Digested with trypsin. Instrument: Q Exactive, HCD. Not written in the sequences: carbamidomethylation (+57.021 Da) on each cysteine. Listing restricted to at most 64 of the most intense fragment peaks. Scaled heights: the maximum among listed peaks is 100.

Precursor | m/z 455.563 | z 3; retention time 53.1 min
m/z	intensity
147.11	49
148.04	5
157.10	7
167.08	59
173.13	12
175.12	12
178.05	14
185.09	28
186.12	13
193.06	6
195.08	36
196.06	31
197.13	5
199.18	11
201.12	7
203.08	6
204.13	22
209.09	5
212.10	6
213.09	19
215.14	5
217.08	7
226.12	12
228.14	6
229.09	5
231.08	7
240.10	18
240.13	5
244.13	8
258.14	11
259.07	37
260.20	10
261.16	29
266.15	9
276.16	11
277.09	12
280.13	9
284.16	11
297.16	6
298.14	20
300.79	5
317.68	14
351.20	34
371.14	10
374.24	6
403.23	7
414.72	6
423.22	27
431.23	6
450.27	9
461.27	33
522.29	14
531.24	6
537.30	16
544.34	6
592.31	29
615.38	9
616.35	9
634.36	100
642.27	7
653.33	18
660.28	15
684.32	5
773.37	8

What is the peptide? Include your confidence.
GKSEEEIMSINK
ID confidence: confident
Could also be: none found

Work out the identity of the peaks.
y1 +K: 147.11
y2 +N: 261.16
y3 +I: 374.24
y4 +S: 461.27
y5 +M: 592.31
b2 +GK: 186.12
b5 +SEE: 531.24
b6 +E: 660.28
b7 +I: 773.37
y2-NH3: 244.13
b6-H2O: 642.27

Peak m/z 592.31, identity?
m/z 592.31 = y5; the last 5 residues (MSINK), charge 1+.

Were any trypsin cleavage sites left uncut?
The number of missed sites is 1: after K2.

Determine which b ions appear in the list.
b2, b5, b6 and b7.

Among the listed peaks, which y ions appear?
y1, y2, y3, y4 and y5.